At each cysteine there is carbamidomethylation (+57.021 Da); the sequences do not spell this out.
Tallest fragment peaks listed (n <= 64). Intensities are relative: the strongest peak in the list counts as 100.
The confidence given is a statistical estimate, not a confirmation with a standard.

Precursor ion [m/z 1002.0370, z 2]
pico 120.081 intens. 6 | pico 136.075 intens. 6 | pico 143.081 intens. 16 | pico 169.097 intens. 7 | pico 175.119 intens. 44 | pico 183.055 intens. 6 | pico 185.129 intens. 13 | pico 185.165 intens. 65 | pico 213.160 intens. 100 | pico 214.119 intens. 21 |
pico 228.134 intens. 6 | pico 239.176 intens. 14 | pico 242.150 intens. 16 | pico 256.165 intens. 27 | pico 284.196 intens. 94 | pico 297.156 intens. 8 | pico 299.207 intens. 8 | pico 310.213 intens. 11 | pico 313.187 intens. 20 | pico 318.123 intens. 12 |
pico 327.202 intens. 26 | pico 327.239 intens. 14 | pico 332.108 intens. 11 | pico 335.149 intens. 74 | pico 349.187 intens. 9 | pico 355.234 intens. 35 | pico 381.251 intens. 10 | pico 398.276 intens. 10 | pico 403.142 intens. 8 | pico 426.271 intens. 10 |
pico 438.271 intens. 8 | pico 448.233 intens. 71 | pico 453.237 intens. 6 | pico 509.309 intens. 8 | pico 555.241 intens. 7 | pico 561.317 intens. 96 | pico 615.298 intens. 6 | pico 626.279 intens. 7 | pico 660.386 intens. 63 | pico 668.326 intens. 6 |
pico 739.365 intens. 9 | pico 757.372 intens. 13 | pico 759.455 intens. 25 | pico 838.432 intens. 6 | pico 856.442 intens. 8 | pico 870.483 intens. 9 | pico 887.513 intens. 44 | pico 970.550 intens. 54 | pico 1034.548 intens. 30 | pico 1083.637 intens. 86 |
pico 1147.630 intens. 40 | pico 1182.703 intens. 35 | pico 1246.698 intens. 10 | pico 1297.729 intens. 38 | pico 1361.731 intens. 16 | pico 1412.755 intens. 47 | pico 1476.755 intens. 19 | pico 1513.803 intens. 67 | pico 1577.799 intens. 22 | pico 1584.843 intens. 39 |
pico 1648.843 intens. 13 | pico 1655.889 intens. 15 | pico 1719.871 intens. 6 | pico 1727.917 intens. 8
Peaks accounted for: 175.119: y1 +R, 335.149: y2 +C, 448.233: y3 +L, 561.317: y4 +L, 660.386: y5 +V, 759.455: y6 +V, 887.513: y7 +Q, 1034.548: y8 +M(+15.99), 1147.630: y9 +L, 1246.698: y10 +V, 1361.731: y11 +D, 1476.755: y12 +D, 1577.799: y13 +T, 1648.843: y14 +A, 1719.871: y15 +A, 213.160: b2 +VL, 284.196: b3 +A, 355.234: b4 +A, 426.271: b5 +A, 757.372: b8 +TDD, 856.442: b9 +V, 318.123: y2-NH3, 870.483: y7-NH3, 970.550: y8-CH4SO, 1083.637: y9-CH4SO, 1182.703: y10-CH4SO, 1297.729: y11-CH4SO, 1412.755: y12-CH4SO, 1513.803: y13-CH4SO, 1584.843: y14-CH4SO, 509.309: b6-H2O, 739.365: b8-H2O, 838.432: b9-H2O, 185.165: a2, 327.239: a4, 398.276: a5, 143.081: int AA, 185.129: int LA, 214.119: int AAA, 228.134: int QV, 256.165: int LAA, 327.202: int QVV, 332.108: int TDD
Proposed peptides:
1. VLAAATDDVLM(+15.99)QVVLLCR | 0.99
Modified residues: oxidation on M11
Calculated monoisotopic mass: 2002.0591 Da
Error: +0.2 ppm
Cleavages seen: 16 of 17
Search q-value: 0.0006
Measured neutral mass: 2002.059 Da
Residues the ladder does not order: V1-L2

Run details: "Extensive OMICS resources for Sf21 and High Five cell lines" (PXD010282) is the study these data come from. The study covers Spodoptera frugiperda and Trichoplusia ni. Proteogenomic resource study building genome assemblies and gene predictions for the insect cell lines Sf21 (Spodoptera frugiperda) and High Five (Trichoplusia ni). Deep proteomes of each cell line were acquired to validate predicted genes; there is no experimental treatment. Sample details: strain: Sf21; material: cells; extract: tryptic peptides, high pH reversed-phase prefractionated; method: MaxQuant Andromeda peak list, HCD FTMS. The digestion used trypsin. The software merged each recognised isotope cluster into one peak at charge 1.